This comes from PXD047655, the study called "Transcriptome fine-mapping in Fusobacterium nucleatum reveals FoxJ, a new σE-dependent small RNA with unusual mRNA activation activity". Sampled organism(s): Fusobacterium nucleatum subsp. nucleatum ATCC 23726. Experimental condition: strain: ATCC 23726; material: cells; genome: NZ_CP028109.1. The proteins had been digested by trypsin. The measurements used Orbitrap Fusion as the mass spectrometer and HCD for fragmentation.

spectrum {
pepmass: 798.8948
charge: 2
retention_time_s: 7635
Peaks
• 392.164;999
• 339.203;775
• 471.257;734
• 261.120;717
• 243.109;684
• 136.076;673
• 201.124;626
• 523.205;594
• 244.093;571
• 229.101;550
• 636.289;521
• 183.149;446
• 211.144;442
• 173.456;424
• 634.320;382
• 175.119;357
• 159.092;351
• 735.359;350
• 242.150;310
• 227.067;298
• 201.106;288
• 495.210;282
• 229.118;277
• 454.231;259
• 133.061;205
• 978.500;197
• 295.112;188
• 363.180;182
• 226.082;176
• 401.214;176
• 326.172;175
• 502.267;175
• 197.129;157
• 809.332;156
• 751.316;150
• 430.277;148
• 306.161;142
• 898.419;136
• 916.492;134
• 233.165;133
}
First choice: DIPMYMIVYPLQN
Conf.: moderate
Other possibilities: DLPMYMIVYPLQN - very low
Leucine and isoleucine cannot be told apart here.
Explained peaks (best match):
| m/z | ion |
|---|---|
| 133.061 | y1 |
| 261.120 | y2 |
| 471.257 | y4 |
| 634.320 | y5 |
| 229.118 | b2 |
| 326.172 | b3 |
| 751.316 | b6 |
| 243.109 | y2-H2O |
| 244.093 | y2-NH3 |
| 454.231 | y4-NH3 |
| 201.124 | a2 |
| 339.203 | internal PLQ |
| 392.164 | internal PMY |
| 502.267 | internal YPLQ |
| 523.205 | internal PMYM |
| 636.289 | internal PMYMI |
| 735.359 | internal PMYMIV |
| 136.076 | imm Y |